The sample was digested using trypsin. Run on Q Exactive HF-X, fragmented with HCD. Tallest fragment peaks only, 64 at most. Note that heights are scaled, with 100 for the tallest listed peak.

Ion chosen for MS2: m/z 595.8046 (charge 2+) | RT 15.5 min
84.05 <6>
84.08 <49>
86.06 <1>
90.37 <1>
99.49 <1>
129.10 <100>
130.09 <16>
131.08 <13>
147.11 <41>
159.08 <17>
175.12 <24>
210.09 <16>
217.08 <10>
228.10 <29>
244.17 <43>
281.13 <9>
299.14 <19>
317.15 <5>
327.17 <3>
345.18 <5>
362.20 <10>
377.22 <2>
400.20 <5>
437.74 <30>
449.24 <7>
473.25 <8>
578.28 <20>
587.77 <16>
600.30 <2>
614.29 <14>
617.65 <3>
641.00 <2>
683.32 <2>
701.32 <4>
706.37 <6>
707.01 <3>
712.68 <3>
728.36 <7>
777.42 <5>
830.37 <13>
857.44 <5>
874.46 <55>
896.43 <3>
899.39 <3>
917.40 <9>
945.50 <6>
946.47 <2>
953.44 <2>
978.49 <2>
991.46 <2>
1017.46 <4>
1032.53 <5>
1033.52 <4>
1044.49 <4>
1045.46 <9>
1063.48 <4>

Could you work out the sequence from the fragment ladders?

The precursor m/z of 595.8046 at charge 2+ translates to a neutral mass of 1189.595 Da.

y fragments, read from the C-terminus, starting with one water and one proton (19.018):
y1 147.11: +128.09 = K
y3 362.20: +215.09 = a gap, perhaps N + T, or Q + S
y4 449.24: +87.04 = S
y5 578.28: +129.04 = E
y6 706.37: +128.09 = K
y7 777.42: +71.05 = A
y8 874.46: +97.04 = P
y9 945.50: +71.04 = A
y10 1032.53: +87.03 = S
What is left from the last y ion to MH+: 158.07 = a gap, perhaps A + S, or G + T

b series, reading in from the N-terminus, initial value a proton (1.007):
b2 159.08: +158.07 = a gap, perhaps A + S, or G + T
b4 317.15: +158.07 = a gap, perhaps A + S, or G + T
b? 1044.49: +727.34 = an open gap
From the last b ion up to MH+ less water: 128.10 = K

Sequence with mass gaps: [gap 158.07]SAPAKES[gap 215.09]K.

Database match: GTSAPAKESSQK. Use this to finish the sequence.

The gap of 158.07 is GT, calculated 158.069.
The gap of 215.09 is SQ, calculated 215.091.
The peptide's calculated mass is 1189.594 Da.

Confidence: 99%
Marked peaks:
| m/z | ion |
|---|---|
| 129.10 | y1-H2O |
| 874.46 | y8 |
| 84.08 | imm(K-NH3) |
| 147.11 | y1 |
| 437.74 | y8++ |
| 228.10 | b3-H2O |
| 578.28 | y5 |
| 299.14 | b4-H2O |
| 159.08 | b2 |
| 130.09 | y1-NH3 |
| 131.08 | a2 |
| 217.08 | ES internal |
| 362.20 | y3 |
| 473.25 | y9++ |
| 449.24 | y4 |
| 945.50 | y9 |
| 84.05 | imm(E-H2O) |
| 706.37 | y6 |
| 1032.53 | y10 |
| 857.44 | y8-NH3 |
| 345.18 | y3-NH3 |
| 777.42 | y7 |
| 317.15 | b4 |
| 1044.49 | b11 |
| 899.39 | b10-NH3 |
| 327.17 | SAPA internal |
| 600.30 | PAKESS internal |